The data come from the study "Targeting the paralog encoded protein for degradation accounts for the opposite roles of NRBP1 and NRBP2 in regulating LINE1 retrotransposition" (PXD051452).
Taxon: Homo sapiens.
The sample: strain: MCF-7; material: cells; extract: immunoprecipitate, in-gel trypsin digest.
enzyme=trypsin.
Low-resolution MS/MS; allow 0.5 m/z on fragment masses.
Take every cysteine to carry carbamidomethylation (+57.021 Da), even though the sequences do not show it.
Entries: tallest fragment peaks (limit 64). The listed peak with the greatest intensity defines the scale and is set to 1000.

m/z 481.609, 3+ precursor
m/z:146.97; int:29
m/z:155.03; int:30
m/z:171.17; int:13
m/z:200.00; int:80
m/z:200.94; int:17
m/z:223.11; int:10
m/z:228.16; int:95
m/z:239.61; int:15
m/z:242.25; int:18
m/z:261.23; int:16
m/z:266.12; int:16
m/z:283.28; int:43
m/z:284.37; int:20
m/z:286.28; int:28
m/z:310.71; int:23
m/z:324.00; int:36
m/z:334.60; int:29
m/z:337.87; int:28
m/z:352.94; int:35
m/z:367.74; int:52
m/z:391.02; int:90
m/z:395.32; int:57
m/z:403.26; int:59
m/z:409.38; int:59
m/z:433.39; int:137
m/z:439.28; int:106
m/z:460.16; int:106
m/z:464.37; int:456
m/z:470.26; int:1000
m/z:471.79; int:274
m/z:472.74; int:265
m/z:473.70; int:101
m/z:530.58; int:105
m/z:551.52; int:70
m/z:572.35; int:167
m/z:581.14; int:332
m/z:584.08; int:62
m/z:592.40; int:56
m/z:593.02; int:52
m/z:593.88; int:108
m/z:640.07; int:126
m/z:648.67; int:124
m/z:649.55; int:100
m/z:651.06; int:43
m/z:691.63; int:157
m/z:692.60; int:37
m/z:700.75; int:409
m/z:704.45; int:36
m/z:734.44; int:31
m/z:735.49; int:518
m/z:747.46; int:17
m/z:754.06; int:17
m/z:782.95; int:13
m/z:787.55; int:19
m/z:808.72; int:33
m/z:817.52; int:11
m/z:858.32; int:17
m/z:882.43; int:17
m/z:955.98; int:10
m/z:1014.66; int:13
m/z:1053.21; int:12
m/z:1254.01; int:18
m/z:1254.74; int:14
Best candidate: (+26.02)-QQTIELGHHILK (prob. 0.80)
Precursor neutral mass: 1441.805 Da
Matched peaks: y1 146.97 | b1 155.03 | b2 283.28 | y6++ 352.94 | b10+++ 395.32 | y7++ 409.38 | b11+++ 433.39 | y9++ 530.58 | y10++ 581.14 | b10++ 592.40 | b11-H2O++ 640.07 | b11++ 648.67 | y6 704.45 | y7 817.52